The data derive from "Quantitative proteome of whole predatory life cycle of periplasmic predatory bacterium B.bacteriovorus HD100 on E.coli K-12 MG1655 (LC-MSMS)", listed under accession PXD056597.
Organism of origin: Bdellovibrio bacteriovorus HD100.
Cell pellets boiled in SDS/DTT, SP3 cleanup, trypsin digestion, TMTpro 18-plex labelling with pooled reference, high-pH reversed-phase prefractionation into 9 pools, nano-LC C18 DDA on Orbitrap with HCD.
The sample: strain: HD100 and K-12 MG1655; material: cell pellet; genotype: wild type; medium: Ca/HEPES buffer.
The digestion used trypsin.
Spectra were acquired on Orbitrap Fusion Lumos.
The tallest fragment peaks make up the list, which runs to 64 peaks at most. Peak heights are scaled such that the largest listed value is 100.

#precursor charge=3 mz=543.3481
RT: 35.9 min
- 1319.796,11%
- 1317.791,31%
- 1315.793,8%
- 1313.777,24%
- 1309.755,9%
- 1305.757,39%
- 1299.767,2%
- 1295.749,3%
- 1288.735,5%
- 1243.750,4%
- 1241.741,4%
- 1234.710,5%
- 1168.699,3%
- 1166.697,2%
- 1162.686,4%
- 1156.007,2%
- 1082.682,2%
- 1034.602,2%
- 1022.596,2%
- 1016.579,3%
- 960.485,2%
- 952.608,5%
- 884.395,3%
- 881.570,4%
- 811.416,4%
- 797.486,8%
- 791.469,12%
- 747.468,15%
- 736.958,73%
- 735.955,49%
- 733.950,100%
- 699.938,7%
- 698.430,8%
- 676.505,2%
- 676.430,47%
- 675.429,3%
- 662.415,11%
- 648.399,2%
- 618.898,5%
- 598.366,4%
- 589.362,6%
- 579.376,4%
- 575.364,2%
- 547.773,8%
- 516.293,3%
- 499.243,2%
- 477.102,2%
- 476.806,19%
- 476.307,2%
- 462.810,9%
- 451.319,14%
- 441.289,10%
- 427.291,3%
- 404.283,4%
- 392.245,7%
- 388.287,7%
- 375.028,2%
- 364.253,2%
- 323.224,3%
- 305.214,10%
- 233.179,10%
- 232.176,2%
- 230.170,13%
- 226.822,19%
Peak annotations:
- y1+ +K[+304.2071], 451.32
- y2+ +Q, 579.38
- y3+ +P, 676.43
- y4+ +A, 747.47
- y6++ +GK[+304.2071], 618.90
- b1+ +[+304.2071]-S, 392.25
- b3+ +GK[+304.2071], 881.57
- b3++, 441.29
- b4+ +A, 952.61
- b4++, 476.81
- b6++ +PQ, 589.36
- a1+, 364.25
- whole tag, 305.21
Proposed peptide: [+304.2071]-SGK[+304.2071]APQK[+304.2071]
Estimated probability: 99%
Lower-ranked matches: none
Monoisotopic mass: 1627.0239 Da
Share of listed intensity explained: 21%
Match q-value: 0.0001
Organism: Bdellovibrio bacteriovorus